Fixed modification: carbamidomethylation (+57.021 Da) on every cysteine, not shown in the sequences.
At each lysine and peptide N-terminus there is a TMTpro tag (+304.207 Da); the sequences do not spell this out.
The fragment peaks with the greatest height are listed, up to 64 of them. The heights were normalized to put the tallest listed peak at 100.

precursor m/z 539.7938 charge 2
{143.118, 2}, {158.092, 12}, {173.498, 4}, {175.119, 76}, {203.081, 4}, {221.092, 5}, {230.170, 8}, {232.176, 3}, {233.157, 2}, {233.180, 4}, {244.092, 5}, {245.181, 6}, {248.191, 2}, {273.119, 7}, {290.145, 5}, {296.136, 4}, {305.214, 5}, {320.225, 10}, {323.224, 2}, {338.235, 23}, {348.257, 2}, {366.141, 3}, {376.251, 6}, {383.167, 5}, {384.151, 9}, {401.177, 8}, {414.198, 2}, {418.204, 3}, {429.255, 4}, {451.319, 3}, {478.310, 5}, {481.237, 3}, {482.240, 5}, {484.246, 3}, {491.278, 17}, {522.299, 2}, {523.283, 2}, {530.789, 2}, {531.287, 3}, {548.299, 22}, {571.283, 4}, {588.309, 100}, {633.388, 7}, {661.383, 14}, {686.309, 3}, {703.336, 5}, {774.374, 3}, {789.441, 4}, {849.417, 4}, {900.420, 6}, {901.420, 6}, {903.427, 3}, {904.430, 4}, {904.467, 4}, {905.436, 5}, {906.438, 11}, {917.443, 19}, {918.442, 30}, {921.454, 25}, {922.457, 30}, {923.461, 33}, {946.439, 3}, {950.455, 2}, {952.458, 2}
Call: ADGIQDR
Chance of being right: 99%
Calculated mass: 1077.5739 Da | Precursor mass error: -0.8 ppm | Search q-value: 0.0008 | Protein match: Sorting nexin (Snx18, D3ZZ38) | Position in protein: 554-560 | Protein's organism: Rattus norvegicus | Neutral mass: 1077.573 Da | Order taken from the database: none
Marked peaks: y(1)-17 at 158.092, y(1) at 175.119, internal QD at 244.092, y(2)-17 at 273.119, y(2) at 290.145, tag ion at 305.214, a(1) at 348.257, b(1) at 376.251, y(3)-17 at 401.177, internal DGIQ at 414.198, y(3) at 418.204, b(2) at 491.278, p-18(2+) at 530.789, y(4) at 531.287, b(3) at 548.299, y(5)-17 at 571.283, y(5) at 588.309, a(4) at 633.388, b(4) at 661.383, y(6)-17 at 686.309, y(6) at 703.336, b(5) at 789.441, b(6) at 904.467

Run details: The origin of the sample is Rattus norvegicus. Experimental condition: material: whole brain. The enzyme used for digestion was trypsin. These are HCD spectra acquired on Orbitrap Fusion.